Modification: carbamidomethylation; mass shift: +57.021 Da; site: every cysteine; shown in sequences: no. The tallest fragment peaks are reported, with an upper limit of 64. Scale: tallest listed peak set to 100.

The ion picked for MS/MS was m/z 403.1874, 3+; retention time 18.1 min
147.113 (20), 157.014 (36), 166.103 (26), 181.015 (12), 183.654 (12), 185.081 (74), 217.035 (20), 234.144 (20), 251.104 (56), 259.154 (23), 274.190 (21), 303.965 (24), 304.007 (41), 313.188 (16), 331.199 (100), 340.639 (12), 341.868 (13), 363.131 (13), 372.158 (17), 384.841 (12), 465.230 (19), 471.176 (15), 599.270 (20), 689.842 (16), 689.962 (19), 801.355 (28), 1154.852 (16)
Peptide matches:
1) DYKPEEDPSK, high, 99%
Modifications: none
Molecular formula: C52H78N12O21
Error: -0.1 ppm
Share of listed intensity explained: 41%
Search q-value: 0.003
Neutral mass: 1206.540 Da
Order taken from the database: D1-Y2, P4-D7
Ion assignments: 147.113: y1; 166.103: y3^2; 234.144: y2; 251.104: a2; 313.188: y3-18; 331.199: y3; 465.230: y8^2; 801.355: y7

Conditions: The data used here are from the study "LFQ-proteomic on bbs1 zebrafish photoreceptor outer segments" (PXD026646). Species: Danio rerio. Outer segments isolated from dissected retinae, sucrose gradient enrichment, iST kit digestion (trypsin), iRT spike-in; nanoLC C18 (M-Class) on Q Exactive HF-X, DDA top20 HCD, label-free quantification. Protease: trypsin. Fragmentation mode: HCD.